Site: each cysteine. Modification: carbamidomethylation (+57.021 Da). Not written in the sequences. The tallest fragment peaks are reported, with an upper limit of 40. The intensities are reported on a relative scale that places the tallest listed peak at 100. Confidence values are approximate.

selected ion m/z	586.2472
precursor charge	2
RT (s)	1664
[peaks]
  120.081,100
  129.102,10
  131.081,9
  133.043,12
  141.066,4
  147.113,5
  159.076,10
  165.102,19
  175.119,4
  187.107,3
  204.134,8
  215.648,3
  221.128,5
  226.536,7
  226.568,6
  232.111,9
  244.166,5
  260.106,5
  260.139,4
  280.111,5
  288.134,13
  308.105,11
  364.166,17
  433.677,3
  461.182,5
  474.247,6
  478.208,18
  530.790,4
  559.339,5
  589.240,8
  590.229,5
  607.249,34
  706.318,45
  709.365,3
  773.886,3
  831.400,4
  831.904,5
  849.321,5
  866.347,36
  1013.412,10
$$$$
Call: GTFCVENCGK (99%)
Modified residues: only the fixed ones | Chemical formula: C47H74N14O17S2 | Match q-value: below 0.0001 | Species: Fervidobacterium pennivorans | Observed mass: 1170.480 Da | Residues whose order the peaks leave open: G1-T2
What each peak is: 120.081 is imm F; 129.102 is y1-H2O; 131.081 is a2; 133.043 is imm C(cam); 141.066 is b2-H2O; 147.113 is y1; 159.076 is b2; 187.107 is y2-NH3; 204.134 is y2; 232.111 is internal-CV-CO; 260.106 is internal-CV; 280.111 is internal-FC-CO; 288.134 is b3-H2O; 308.105 is internal-FC; 364.166 is y3; 433.677 is y7^2+; 461.182 is y4-NH3; 478.208 is y4; 589.240 is y5-H2O; 607.249 is y5; 706.318 is y6; 849.321 is y7-NH3; 866.347 is y7; 1013.412 is y8

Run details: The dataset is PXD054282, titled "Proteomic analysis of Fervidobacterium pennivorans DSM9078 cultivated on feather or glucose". Sample source (organism): Fervidobacterium pennivorans DSM 9078. The sample was digested using trypsin. These spectra were measured on Orbitrap Exploris 480.